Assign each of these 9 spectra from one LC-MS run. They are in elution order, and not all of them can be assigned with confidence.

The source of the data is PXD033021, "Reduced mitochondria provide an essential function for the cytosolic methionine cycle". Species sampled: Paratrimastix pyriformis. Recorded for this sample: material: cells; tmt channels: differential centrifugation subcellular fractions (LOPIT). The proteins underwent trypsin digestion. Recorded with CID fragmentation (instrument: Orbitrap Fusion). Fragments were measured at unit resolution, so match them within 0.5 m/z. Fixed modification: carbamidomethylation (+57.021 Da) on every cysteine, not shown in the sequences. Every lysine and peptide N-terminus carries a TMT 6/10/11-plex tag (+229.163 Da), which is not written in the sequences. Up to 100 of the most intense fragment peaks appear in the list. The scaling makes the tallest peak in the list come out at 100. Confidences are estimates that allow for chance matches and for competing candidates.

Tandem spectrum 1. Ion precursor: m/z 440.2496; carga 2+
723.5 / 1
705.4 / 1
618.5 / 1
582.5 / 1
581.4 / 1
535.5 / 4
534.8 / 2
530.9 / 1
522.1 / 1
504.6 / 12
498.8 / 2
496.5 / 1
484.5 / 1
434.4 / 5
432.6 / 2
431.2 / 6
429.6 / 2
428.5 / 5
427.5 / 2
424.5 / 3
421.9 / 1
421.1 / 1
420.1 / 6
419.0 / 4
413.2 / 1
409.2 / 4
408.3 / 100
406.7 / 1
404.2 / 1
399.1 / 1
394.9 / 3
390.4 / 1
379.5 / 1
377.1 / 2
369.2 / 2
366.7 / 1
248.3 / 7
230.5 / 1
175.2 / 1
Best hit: none found

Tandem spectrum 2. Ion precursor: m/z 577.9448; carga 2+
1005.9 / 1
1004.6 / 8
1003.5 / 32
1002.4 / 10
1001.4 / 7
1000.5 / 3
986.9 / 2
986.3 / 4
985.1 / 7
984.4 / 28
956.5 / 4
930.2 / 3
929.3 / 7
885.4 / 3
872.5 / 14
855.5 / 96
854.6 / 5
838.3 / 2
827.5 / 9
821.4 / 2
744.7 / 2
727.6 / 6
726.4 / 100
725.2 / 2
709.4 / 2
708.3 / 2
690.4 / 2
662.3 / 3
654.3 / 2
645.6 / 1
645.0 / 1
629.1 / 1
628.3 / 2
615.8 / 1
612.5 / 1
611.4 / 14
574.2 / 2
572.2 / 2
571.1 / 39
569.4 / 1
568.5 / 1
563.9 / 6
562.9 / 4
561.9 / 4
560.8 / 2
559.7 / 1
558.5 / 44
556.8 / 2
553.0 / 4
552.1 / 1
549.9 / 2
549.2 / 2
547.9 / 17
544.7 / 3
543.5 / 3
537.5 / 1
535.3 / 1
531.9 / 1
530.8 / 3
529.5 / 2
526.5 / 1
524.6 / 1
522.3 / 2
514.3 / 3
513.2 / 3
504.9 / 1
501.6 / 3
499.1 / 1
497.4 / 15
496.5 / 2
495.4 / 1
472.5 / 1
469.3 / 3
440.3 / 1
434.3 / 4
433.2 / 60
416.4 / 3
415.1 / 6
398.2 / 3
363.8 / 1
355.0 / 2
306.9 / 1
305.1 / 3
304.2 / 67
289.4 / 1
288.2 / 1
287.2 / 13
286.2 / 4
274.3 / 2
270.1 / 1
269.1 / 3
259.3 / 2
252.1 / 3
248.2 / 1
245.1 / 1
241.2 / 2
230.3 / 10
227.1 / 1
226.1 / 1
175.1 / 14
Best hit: unassigned

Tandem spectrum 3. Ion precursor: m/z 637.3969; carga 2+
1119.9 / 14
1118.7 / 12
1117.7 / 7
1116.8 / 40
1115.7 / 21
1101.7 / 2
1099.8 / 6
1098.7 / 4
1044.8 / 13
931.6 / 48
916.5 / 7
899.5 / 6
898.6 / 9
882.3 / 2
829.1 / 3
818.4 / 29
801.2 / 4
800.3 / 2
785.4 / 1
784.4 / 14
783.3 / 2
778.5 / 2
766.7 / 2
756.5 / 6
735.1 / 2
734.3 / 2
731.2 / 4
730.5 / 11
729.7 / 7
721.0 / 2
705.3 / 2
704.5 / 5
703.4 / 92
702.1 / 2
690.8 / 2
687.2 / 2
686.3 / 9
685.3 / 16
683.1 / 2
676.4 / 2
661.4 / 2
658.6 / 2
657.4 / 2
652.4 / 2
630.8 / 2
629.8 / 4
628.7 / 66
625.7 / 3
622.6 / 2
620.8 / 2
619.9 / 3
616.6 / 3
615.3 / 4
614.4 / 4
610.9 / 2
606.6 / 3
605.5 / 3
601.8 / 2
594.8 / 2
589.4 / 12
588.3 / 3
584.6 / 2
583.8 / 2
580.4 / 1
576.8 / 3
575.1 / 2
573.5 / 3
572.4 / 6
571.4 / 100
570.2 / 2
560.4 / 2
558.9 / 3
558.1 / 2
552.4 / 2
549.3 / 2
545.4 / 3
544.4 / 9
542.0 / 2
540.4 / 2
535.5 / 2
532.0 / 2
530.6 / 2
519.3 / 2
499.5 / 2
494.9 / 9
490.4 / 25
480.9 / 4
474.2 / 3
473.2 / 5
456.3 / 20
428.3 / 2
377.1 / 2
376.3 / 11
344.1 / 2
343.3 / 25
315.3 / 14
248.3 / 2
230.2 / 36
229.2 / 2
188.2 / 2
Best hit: ILDNVNK
Probability correct: 95%
Could also be: none found
Molecular formula: C51[13C]8H102N12[15N]2O16
Precursor error: -1.2 ppm
Source protein: Serine/threonine-protein kinase sepA (PAPYR_5555, A0ABQ8UH66)
Fragment assignments: 315.3 a1; 343.3 b1; 376.3 y1; 456.3 b2; 473.2 y2-NH3; 490.4 y2; 571.4 b3; 589.4 y3; 628.7 precursor-H2O 2+; 685.3 b4; 686.3 b4 13C; 703.4 y4; 704.5 y4 13C; 756.5 a5; 784.4 b5; 785.4 b5 13C; 818.4 y5; 898.6 b6; 899.5 b6 13C; 931.6 y6

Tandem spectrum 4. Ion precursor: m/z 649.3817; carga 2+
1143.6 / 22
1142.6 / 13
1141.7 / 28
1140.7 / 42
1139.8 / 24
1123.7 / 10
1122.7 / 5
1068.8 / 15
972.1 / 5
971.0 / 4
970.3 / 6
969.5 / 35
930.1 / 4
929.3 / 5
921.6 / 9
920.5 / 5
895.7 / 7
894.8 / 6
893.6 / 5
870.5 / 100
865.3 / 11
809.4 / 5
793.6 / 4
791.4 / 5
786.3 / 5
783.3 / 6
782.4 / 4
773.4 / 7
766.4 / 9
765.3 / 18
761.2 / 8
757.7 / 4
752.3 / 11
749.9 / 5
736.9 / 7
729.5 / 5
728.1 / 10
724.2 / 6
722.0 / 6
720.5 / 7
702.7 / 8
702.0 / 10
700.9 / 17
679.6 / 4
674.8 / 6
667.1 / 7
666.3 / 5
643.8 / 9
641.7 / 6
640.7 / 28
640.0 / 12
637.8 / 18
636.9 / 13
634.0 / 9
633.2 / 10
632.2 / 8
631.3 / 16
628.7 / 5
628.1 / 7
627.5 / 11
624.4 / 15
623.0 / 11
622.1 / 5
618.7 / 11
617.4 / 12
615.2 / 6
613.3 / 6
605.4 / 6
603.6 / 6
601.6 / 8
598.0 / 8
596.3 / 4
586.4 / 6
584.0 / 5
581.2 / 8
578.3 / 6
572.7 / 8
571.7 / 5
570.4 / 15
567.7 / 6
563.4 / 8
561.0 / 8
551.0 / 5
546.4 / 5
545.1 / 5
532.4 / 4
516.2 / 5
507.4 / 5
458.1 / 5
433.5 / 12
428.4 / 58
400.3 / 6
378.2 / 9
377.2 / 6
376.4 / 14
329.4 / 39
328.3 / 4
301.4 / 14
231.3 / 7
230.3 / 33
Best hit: VVPVQGWQR
Probability correct: 80%
Could also be: none found
Fragment assignments: 301.4 a1; 329.4 b1; 400.3 a2; 428.4 b2; 507.4 b3-H2O; 546.4 y4; 624.4 b4; 640.7 precursor-H2O 2+; 773.4 y6; 791.4 b6-H2O; 870.5 y7; 969.5 y8; 1123.7 b8

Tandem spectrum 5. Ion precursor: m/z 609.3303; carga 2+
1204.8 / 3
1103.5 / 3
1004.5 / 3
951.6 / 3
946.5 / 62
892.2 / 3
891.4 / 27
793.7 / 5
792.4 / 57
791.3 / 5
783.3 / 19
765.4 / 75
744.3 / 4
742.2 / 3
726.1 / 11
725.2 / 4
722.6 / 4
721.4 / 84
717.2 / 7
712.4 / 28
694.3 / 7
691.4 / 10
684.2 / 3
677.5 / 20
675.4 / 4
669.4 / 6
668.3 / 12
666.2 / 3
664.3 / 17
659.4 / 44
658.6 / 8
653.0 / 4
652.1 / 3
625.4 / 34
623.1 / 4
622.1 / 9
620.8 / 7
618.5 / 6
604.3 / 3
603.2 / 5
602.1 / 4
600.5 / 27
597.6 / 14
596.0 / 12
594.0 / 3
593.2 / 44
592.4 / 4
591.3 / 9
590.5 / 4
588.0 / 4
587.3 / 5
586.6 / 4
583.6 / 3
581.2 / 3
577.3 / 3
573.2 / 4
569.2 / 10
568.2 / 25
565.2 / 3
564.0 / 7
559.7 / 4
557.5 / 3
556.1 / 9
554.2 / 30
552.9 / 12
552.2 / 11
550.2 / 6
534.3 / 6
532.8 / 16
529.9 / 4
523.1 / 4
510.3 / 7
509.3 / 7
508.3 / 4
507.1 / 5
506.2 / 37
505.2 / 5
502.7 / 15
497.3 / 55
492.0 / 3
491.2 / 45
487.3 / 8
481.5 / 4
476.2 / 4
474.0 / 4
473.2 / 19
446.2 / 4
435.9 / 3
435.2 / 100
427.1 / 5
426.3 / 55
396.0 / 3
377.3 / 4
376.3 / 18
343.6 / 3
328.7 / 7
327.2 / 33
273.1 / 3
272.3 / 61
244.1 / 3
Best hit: not identified

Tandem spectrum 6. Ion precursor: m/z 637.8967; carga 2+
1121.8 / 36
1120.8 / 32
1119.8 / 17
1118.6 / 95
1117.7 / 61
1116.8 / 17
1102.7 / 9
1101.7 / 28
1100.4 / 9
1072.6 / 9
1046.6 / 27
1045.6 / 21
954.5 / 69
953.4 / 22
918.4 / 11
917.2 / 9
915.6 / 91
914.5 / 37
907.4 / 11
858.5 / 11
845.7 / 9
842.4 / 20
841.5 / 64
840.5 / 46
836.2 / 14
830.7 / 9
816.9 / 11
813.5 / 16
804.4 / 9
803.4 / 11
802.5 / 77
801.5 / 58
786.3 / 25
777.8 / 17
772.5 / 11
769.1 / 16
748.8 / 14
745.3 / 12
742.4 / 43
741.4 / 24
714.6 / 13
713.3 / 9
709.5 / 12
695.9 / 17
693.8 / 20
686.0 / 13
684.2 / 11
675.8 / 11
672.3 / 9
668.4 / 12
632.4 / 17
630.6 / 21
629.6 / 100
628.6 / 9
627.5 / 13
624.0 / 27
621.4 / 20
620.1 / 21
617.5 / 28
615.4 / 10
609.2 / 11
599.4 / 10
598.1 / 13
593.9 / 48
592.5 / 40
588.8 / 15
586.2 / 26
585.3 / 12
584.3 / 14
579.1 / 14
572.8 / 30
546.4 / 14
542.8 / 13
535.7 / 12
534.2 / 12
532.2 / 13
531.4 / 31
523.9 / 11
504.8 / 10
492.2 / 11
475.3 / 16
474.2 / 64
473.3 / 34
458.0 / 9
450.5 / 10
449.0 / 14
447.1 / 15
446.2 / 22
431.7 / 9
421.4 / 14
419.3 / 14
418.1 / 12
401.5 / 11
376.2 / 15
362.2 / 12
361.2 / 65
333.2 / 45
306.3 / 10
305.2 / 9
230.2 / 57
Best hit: MLGPLVLFR
Probability correct: 85%
Could also be: none found
Molecular formula: C58[13C]4H104N13[15N]O12S
Precursor error: +0.4 ppm
Source protein: Mannosyltransferase (PAPYR_2162, A0ABQ8UU14)
Fragment assignments: 333.2 a1; 361.2 b1; 362.2 b1 13C; 446.2 a2; 474.2 b2; 475.3 b2 13C; 531.4 b3; 534.2 y4; 741.4 b5; 801.5 y7; 840.5 b6; 914.5 y8

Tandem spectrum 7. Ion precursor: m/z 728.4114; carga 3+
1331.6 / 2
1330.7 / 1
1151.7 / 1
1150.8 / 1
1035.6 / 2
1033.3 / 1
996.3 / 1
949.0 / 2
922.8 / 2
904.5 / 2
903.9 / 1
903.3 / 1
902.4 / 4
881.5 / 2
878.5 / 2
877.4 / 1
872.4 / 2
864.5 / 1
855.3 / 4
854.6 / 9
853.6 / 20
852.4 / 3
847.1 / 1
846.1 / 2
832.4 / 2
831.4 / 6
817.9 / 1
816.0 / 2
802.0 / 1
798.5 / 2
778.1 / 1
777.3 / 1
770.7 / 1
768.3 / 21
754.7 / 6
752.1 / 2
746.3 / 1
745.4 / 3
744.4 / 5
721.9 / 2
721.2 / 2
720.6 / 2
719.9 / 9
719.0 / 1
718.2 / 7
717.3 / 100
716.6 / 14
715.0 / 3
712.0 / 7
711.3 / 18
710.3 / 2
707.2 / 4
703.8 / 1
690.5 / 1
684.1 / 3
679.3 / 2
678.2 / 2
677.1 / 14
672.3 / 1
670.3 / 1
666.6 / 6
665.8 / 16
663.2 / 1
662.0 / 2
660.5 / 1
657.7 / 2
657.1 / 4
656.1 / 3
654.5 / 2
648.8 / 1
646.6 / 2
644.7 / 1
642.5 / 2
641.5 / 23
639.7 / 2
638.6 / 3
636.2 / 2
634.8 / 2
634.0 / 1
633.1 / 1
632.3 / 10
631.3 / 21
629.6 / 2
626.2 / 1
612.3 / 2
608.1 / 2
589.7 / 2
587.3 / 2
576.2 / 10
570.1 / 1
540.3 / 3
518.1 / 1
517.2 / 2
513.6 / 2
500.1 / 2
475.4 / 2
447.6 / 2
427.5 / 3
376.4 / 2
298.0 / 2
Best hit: LAVLQVPEAMASLPVMER
Probability correct: 95%
Could also be: none found
Molecular formula: C94[13C]4H168N23[15N]O27S2
Precursor error: +3.1 ppm
Source protein: Uncharacterized protein (PAPYR_2927, A0ABQ8UTK9)
Fragment assignments: 576.2 b9 2+; 631.3 y5; 632.3 y5 13C; 641.5 b10 2+; 665.8 y12 2+; 677.1 b11 2+; 711.3 b12-H2O 2+; 744.4 y6; 745.4 y6 13C; 754.7 b5; 768.3 b13-H2O 2+; 831.4 y7; 832.4 y7 13C; 853.6 b6; 854.6 b6 13C; 902.4 y8; 903.3 y8 13C

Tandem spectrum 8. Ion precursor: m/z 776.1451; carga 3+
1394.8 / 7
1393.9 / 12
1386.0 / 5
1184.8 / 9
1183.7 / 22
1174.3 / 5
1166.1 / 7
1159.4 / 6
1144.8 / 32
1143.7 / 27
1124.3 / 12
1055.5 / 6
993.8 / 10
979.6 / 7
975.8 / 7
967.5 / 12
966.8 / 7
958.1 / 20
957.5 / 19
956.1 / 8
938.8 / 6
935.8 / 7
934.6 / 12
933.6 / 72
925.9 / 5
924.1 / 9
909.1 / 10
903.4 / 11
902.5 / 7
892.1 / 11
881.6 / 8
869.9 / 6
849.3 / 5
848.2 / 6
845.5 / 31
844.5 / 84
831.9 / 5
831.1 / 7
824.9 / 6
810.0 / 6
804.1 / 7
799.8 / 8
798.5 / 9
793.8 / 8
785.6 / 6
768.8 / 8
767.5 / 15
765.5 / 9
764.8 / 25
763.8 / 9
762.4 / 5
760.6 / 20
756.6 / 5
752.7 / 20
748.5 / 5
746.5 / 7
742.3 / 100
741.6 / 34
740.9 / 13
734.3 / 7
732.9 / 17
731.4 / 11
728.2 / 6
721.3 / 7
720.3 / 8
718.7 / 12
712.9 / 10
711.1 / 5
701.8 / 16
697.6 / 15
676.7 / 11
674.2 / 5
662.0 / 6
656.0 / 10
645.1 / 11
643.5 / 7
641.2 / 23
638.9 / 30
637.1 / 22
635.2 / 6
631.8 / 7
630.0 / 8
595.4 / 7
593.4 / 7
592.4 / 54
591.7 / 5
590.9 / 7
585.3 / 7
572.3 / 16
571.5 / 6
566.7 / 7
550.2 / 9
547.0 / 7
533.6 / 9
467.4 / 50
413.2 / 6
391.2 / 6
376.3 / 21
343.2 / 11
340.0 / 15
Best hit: FQLLLPNQPLPPAVLLPAR
Probability correct: 85%
Could also be: none found
Molecular formula: C109[13C]4H185N26[15N]O25
Precursor error: -0.2 ppm
Source protein: C2 domain-containing protein (PAPYR_6057, A0ABQ8UJ39)
Fragment assignments: 343.2 y3; 467.4 y9 2+; 572.3 y11 2+; 592.4 b8 2+; 641.2 b9 2+; 697.6 b10 2+; 731.4 b4; 742.3 y14 2+; 798.5 y15 2+; 844.5 b5; 845.5 b5 13C; 933.6 y9; 934.6 y9 13C; 975.8 y18 2+; 1055.5 b7; 1143.7 y11; 1183.7 b8; 1184.8 b8 13C; 1386.0 y13; 1393.9 b10; 1394.8 b10 13C

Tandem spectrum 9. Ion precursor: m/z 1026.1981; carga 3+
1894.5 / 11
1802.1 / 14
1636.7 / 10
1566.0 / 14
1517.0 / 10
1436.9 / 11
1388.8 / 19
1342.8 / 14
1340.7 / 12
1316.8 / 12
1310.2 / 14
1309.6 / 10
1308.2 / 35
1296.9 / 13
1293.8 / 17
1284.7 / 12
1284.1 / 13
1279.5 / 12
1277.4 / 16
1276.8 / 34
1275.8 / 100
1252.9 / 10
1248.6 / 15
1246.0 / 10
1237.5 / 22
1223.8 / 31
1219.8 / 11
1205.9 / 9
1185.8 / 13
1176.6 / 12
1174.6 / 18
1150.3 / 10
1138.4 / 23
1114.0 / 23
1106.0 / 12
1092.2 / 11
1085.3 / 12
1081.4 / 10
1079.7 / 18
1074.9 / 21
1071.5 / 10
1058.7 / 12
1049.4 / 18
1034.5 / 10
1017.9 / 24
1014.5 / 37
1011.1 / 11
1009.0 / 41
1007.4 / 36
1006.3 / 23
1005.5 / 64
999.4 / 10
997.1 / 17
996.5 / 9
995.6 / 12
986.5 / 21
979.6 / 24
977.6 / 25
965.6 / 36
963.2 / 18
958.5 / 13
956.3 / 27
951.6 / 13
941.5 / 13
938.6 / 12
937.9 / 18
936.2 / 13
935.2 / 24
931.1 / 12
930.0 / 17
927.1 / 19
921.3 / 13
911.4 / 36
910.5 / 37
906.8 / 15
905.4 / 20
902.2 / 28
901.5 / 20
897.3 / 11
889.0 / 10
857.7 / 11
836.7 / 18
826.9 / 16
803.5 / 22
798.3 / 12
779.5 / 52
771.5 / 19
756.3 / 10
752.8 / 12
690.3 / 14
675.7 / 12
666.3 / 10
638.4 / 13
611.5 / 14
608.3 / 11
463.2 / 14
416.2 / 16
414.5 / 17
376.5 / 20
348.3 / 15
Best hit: no confident match